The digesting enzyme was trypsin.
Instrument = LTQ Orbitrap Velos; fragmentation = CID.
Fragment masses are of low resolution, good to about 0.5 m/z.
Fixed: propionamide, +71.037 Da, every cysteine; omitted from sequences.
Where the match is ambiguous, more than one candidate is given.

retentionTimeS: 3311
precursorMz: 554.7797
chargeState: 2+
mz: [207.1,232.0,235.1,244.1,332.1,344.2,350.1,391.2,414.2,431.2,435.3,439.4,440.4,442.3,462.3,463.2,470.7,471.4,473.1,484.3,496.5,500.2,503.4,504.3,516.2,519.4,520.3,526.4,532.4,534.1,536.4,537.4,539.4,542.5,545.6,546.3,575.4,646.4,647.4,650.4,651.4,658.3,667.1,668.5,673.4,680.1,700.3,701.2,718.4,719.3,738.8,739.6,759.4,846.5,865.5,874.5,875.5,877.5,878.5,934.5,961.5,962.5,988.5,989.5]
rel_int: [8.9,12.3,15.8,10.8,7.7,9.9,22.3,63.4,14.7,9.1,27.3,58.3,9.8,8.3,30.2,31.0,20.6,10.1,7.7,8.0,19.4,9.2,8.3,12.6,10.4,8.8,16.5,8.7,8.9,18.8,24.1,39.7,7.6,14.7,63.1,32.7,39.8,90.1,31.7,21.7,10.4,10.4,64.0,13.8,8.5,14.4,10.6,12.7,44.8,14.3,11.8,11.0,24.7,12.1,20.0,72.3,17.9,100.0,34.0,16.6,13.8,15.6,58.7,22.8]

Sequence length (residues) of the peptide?
Number of residues: 9.

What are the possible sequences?
1. CGPIFELMK (confidence 99%)

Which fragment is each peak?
[(391.2, "y3"), (520.3, "y4"), (667.1, "y5"), (877.5, "y7"), (439.4, "y7²⁺"), (934.5, "y8"), (232.0, "b2"), (442.3, "b4"), (718.4, "b6"), (962.5, "b8"), (700.3, "b6-H2O"), (545.6, "parent-H2O²⁺"), (719.3, "b6 iso1"), (878.5, "y7 iso1")]

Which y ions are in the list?
y3, y4, y5, y7 and y8.

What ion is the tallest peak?
The identity of the m/z 877.5 peak is y7: the last 7 residues (PIFELMK), charge 1+.

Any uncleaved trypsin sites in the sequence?
Count: 0.